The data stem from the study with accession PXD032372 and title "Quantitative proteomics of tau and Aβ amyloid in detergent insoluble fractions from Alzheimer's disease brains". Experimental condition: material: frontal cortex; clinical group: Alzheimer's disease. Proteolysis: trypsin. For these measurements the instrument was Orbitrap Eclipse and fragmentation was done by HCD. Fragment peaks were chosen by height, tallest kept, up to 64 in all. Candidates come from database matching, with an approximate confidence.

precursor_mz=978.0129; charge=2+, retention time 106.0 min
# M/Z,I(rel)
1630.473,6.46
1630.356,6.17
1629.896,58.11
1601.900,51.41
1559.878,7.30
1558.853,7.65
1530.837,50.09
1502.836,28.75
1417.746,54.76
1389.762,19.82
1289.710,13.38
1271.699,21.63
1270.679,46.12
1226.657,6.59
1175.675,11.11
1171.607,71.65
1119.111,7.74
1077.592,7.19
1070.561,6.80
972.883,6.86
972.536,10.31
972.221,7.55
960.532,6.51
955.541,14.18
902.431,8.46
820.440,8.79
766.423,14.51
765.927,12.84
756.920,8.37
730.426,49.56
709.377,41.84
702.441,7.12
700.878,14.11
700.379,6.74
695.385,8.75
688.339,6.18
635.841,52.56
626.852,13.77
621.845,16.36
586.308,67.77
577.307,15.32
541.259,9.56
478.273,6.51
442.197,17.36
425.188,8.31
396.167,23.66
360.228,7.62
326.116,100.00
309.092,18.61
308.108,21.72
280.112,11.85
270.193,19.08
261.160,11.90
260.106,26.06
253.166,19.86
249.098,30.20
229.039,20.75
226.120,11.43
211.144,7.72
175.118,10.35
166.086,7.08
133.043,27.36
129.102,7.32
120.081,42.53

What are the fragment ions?
120.08: imm(F); 133.04: imm(C(cam)); 166.09: y1+; 211.14: internal PL; 226.12: internal PQ; 253.17: b2-NH3+; 260.11: internal VC(cam); 261.16: internal FL; 270.19: b2+; 308.11: y2-H2O+; 326.12: y2+; 360.23: internal VFL; 425.19: y3+; 442.20: internal PQTD; 478.27: b8++; 541.26: internal PQTDV; 577.31: b10-H2O++; 586.31: b10++; 635.84: b11++; 700.38: b12-H2O++; 709.38: b12++; 730.43: b6+; 756.92: b13-H2O++; 765.93: b13++; 766.42: b13++ iso1; 955.54: b8+; 1171.61: b10+; 1270.68: b11+; 1389.76: a12+; 1417.75: b12+; 1502.84: a13+; 1530.84: b13+; 1601.90: a14+; 1629.90: b14+

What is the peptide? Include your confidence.
LRPLSYPQTDVFLVC(cam)F, 90%

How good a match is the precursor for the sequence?
With a calculated m/z of 978.0084, the error comes to +4.6 ppm.

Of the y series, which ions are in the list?
y1, y2 and y3.

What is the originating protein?
Cell division control protein 42 homolog (CDC42, P60953), residues 67 to 82.